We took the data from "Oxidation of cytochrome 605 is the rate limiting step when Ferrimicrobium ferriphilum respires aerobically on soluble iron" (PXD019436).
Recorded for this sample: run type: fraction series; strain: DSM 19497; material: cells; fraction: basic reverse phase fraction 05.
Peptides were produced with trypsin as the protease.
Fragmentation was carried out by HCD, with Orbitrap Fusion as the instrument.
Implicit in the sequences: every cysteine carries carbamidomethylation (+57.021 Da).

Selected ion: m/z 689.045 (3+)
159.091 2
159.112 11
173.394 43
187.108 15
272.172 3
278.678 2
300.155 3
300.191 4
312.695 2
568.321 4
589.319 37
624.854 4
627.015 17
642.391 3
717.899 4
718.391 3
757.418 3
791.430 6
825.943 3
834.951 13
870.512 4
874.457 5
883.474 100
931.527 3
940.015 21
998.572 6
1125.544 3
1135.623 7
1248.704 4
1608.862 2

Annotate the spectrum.
mz,ion
159.091,imm(W)
159.112,a(2)
187.108,b(2)
272.172,y(2)
300.191,b(3)
312.695,y(5)-H2O^2
568.321,y(9)^2
589.319,b(10)-H2O^2
624.854,y(10)^2
627.015,y(15)^3
642.391,y(5)
717.899,y(11)^2
757.418,y(6)
791.430,y(12)^2
825.943,y(13)-H2O^2
834.951,y(13)^2
870.512,y(7)
874.457,y(14)-H2O^2
883.474,y(14)^2
940.015,y(15)^2
998.572,y(8)
1135.623,y(9)
1248.704,y(10)

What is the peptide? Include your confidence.
1. SVLPSFWLHQIDEIKPR	99%